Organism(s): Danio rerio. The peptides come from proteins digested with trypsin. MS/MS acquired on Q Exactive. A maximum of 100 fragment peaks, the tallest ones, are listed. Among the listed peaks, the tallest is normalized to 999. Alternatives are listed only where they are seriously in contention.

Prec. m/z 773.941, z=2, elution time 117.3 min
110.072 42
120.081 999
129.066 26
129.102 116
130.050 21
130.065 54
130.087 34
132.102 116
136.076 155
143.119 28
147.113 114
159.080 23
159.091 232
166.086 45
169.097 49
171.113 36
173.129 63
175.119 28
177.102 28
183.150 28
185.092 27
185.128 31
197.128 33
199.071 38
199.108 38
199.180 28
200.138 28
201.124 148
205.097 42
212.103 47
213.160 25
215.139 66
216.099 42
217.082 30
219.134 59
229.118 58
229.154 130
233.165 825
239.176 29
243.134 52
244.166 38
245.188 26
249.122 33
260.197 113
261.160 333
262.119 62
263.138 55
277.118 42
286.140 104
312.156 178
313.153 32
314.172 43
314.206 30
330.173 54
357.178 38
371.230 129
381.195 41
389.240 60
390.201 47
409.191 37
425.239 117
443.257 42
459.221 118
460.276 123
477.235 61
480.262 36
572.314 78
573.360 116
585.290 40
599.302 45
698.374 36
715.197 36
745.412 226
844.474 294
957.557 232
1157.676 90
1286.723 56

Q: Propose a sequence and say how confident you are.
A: FIESLIVGDIAELK
Assignment confidence: very high

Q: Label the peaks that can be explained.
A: 120.081 -> imm F, 129.102 -> y1-H2O, 130.087 -> y1-NH3, 147.113 -> y1, 173.129 -> int. SL-CO, 185.128 -> int. IA, 199.071 -> int. ES-H2O, 201.124 -> int. SL, 213.160 -> int. IV, 215.139 -> int. IE-CO, 217.082 -> int. ES, 229.118 -> int. DI, 233.165 -> a2, 243.134 -> int. IE, 260.197 -> y2, 261.160 -> b2, 286.140 -> int. GDI, 314.172 -> int. IAE, 314.206 -> int. SLI, 357.178 -> int. GDIA, 371.230 -> y3-H2O, 389.240 -> y3, 390.201 -> b3, 459.221 -> b4-H2O, 460.276 -> y4, 477.235 -> b4, 573.360 -> y5, 745.412 -> y7, 844.474 -> y8, 957.557 -> y9, 1157.676 -> y11, 1286.723 -> y12